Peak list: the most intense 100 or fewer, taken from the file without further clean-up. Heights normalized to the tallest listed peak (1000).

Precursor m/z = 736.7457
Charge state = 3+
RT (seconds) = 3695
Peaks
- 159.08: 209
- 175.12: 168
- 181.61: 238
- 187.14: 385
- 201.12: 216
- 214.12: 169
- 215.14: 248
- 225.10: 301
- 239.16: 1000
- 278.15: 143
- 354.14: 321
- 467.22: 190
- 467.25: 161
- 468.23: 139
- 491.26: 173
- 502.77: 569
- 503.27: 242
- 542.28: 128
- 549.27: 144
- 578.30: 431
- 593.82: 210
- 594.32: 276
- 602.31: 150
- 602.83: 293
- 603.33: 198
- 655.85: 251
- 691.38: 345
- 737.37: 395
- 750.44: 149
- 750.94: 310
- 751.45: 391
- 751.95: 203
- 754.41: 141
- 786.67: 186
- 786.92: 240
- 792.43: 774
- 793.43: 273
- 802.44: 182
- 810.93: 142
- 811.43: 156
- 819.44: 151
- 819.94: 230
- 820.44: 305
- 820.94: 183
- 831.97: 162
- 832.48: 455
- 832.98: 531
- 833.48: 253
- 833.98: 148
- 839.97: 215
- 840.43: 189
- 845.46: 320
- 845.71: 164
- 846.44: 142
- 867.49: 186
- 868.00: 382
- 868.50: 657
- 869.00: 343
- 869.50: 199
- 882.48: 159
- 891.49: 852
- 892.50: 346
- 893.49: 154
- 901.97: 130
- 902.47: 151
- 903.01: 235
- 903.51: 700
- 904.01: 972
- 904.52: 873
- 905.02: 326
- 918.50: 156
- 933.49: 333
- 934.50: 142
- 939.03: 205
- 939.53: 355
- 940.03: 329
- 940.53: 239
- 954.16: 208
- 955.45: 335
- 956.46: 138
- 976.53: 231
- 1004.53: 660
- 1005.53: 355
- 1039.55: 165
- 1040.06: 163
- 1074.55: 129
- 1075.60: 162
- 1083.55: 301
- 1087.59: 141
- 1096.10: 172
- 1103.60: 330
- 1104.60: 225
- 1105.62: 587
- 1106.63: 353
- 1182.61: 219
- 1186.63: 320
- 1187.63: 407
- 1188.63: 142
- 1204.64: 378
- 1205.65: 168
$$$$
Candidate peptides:
#1 IFRPFGTNAVTIVTISNVMK - 0.99
Mods: none | Elemental formula: C101H166N26O27S | Explained intensity: 36% | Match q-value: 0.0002 | Taxon: Drosophila melanogaster
Fragment matches: 278.15 y2 | 467.25 b8²⁺ | 491.26 y4 | 502.77 b9²⁺ | 503.27 b9²⁺ isotope | 578.30 y5 | 593.82 b11-H2O²⁺ | 594.32 b11-H2O²⁺ isotope | 602.83 b11²⁺ | 603.33 b11²⁺ isotope | 691.38 y6 | 792.43 y7 | 793.43 y7 isotope | 819.44 b7 | 891.49 y8 | 892.50 y8 isotope | 933.49 b8 | 934.50 b8 isotope | 976.53 a9 | 1004.53 b9 | 1005.53 b9 isotope | 1039.55 y19-NH3²⁺ | 1040.06 y19-NH3²⁺ isotope | 1075.60 a10 | 1103.60 b10 | 1104.60 b10 isotope | 1105.62 y10 | 1106.63 y10 isotope | 1186.63 b11-H2O | 1187.63 b11-H2O isotope | 1188.63 b11-H2O 2nd isotope | 1204.64 b11 | 1205.65 b11 isotope

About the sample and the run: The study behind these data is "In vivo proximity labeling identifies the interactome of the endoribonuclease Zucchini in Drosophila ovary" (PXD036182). The sample was sourced from Drosophila melanogaster. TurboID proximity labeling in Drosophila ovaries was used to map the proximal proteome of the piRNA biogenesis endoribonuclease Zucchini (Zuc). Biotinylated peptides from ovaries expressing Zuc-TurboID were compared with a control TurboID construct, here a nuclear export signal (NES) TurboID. Sample conditions: material: ovary; extract: streptavidin-enriched biotinylated peptides. The proteins were cleaved with trypsin. How were the spectra acquired? On Orbitrap Eclipse, using HCD.